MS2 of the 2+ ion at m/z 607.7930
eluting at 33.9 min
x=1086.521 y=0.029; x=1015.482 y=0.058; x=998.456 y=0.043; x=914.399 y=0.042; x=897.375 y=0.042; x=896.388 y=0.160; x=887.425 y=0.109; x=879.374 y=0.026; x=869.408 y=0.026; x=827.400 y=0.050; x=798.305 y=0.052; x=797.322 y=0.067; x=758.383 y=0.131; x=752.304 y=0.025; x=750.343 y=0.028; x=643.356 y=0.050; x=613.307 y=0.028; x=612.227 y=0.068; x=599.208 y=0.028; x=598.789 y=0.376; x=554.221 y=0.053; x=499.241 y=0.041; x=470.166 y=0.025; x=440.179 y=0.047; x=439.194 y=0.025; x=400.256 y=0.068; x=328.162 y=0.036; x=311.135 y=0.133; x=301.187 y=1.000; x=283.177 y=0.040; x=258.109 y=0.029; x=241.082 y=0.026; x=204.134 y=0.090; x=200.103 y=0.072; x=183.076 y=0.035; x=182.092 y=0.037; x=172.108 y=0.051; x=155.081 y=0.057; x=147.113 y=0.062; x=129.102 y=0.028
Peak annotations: {"129.102": "y1-H2O", "147.113": "y1", "155.081": "PG internal", "172.108": "a2", "182.092": "b2-H2O", "183.076": "b2-NH3", "200.103": "b2", "204.134": "y2", "258.109": "QE internal", "283.177": "y3-H2O", "301.187": "y3", "311.135": "b3-NH3", "328.162": "b3", "400.256": "y4", "439.194": "b4-H2O", "440.179": "b4-NH3", "499.241": "y9-H2O++", "554.221": "b5-H2O", "598.789": "parent-H2O++", "612.227": "b6-NH3", "643.356": "y6", "758.383": "y7", "797.322": "b7-H2O", "798.305": "b7-NH3", "869.408": "y8-H2O", "887.425": "y8", "896.388": "b8-H2O", "897.375": "b8-NH3", "914.399": "b8", "998.456": "y9-NH3", "1015.482": "y9", "1086.521": "y10"}
ID: QAQEDGWVPGK
ID confidence: 99%
Monoisotopic mass: 1213.5728 Da
Mass error: -1.1 ppm
Bonds covered: 9 of 10
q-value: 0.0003

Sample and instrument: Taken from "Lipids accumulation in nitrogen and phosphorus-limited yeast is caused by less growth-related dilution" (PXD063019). The study covers Yarrowia lipolytica and Rhodotorula toruloides. Recorded for this sample: strain: IFO0880; material: cells; method: label-free data-dependent acquisition, Orbitrap Fusion Lumos. Enzyme: trypsin. Fragmented by HCD.